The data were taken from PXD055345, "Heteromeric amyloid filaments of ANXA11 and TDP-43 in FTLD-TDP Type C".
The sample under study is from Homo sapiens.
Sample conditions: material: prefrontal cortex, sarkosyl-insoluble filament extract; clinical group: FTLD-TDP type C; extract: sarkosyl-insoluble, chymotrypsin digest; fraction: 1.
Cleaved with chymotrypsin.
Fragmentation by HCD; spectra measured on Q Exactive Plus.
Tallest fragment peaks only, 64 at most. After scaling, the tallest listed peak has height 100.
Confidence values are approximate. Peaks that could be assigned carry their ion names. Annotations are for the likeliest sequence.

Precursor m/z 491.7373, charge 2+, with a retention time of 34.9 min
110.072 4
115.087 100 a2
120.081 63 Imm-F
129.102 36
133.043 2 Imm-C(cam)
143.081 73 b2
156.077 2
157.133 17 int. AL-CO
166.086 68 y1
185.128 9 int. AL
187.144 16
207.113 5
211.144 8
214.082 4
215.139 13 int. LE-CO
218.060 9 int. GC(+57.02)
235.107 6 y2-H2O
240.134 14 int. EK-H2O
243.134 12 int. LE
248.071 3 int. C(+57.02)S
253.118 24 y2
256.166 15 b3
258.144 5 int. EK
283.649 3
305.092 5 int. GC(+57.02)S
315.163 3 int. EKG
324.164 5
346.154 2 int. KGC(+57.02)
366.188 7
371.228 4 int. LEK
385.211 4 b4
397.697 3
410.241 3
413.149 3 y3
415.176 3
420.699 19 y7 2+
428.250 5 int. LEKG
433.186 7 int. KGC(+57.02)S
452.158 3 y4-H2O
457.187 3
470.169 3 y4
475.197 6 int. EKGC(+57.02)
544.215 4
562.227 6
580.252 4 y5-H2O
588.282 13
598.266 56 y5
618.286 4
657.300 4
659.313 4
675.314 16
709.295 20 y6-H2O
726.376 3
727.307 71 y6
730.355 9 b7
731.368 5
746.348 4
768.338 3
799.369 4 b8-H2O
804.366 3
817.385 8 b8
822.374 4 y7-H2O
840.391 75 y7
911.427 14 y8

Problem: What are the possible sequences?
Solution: AALEKGC(+57.02)SF, 99%

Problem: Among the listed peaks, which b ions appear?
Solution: b2, b3, b4, b7 and b8.

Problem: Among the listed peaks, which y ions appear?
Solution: y1, y2, y3, y4, y5, y6, y7 and y8.